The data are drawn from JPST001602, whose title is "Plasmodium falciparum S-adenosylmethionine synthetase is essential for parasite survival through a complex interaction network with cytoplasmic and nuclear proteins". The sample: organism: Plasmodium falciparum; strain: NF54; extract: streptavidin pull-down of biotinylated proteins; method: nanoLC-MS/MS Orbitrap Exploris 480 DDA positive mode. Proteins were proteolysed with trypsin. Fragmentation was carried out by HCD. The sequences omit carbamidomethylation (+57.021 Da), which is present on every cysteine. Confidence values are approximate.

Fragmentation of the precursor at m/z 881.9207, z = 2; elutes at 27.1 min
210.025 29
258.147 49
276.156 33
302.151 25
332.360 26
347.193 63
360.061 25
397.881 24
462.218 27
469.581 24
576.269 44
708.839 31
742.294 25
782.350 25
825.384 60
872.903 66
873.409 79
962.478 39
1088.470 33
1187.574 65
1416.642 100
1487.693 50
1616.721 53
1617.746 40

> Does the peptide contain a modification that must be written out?
None.

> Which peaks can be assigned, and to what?
y2+ +EK at 276.156 | y3+ +A at 347.193 | y4+ +D at 462.218 | y5+ +N at 576.269 | y8+ +RMV at 962.478 | y14++ at 825.384 | b10+ at 1187.574 | b12+ +ND at 1416.642 | b12++ at 708.839 | b13+ +A at 1487.693 | b14+ +E at 1616.721 | y2-H2O+ at 258.147 | precursor-H2O++ at 872.903 | precursor-NH3++ at 873.409

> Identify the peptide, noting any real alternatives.
LSQDEIDRMVNDAEK
Reliability: 99%

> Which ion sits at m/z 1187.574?
Ion b10+ is the peak at m/z 1187.574: the first 10 residues (LSQDEIDRMV), charge 1+.

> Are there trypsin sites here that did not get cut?
The sequence shows 1: after R8.

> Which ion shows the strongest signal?
Peak at m/z 1416.642, assigned b12+: the first 12 residues (LSQDEIDRMVND), charge 1+.

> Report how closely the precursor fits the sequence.
The calculated m/z equals 881.9174; accordingly, the error equals +3.7 ppm.